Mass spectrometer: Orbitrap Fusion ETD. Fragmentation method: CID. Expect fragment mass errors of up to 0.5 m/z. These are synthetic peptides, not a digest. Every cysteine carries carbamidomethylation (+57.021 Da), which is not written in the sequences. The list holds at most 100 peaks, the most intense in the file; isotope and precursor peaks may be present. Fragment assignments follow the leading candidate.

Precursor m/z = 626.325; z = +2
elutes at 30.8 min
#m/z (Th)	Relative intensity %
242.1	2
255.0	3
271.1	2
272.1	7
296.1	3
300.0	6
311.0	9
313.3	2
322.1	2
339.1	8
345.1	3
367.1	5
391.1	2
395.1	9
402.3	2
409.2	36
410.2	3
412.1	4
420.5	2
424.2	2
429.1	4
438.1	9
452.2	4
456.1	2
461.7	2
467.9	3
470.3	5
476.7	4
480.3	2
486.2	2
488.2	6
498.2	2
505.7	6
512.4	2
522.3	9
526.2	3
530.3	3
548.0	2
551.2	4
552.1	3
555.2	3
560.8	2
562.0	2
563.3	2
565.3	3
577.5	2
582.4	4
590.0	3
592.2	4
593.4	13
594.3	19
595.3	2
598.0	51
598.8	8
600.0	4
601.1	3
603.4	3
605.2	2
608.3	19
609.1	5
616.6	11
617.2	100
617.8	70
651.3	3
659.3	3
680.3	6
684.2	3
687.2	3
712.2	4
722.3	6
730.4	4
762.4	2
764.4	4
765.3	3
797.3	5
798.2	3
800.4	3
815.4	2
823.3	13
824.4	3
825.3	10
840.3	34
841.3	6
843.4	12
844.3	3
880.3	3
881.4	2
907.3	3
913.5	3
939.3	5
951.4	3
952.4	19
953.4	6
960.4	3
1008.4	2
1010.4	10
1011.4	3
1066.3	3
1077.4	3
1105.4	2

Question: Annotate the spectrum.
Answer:
m/z 409.2: y3
m/z 522.3: y4
m/z 593.4: y5
m/z 722.3: y6
m/z 823.3: y7
m/z 952.4: y8
m/z 300.0: b2
m/z 429.1: b3
m/z 530.3: b4
m/z 659.3: b5
m/z 730.4: b6
m/z 843.4: b7
m/z 1077.4: b9
m/z 391.1: y3-18
m/z 712.2: b6-18
m/z 825.3: b7-18
m/z 272.1: a2
m/z 617.2: p-18(2+)
m/z 410.2: y3 iso1
m/z 824.4: y7 iso1
m/z 844.3: b7 iso1
m/z 953.4: y8 iso1

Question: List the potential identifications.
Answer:
  WLETEALPHR (99%)